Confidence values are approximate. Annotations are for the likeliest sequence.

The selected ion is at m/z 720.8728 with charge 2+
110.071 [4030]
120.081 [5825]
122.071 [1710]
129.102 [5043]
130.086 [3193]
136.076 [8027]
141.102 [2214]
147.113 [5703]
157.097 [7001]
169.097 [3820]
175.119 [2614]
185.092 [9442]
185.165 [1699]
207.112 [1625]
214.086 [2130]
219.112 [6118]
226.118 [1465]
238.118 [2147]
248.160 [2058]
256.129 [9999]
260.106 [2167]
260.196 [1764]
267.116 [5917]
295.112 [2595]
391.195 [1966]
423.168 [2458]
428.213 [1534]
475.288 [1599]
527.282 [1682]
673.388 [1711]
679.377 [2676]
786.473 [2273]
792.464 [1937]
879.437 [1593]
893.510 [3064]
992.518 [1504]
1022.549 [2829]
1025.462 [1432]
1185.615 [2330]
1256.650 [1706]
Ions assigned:
- 147.113: y1
- 248.160: y2
- 475.288: y4
- 679.377: y6
- 792.464: y7
- 893.510: y8
- 1022.549: y9
- 1185.615: y10
- 1256.650: y11
- 185.092: b2
- 256.129: b3
- 129.102: y1-H2O
- 130.086: y1-NH3
- 238.118: b3-H2O
- 157.097: a2
- 141.102: int. PA-CO
- 169.097: int. PA
- 120.081: F immonium
- 136.076: Y immonium
Leading candidate: SPAYETLGFNLTK
ID confidence: very high
Mods: none
Chemical formula: C66H101N15O21
Precursor mass error: +1.0 ppm
Matched intensity: 62%
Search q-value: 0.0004
Neutral mass: 1439.731 Da

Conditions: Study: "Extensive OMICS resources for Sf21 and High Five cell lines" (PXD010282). Species in the dataset: Spodoptera frugiperda and Trichoplusia ni. Sample conditions: strain: Sf21; material: cells; extract: tryptic peptides, high pH reversed-phase prefractionated; method: MaxQuant Andromeda peak list, HCD FTMS. The digest was prepared with trypsin. Peaks come from MaxQuant's processed lists, in which most multiply charged fragments are given as 1+.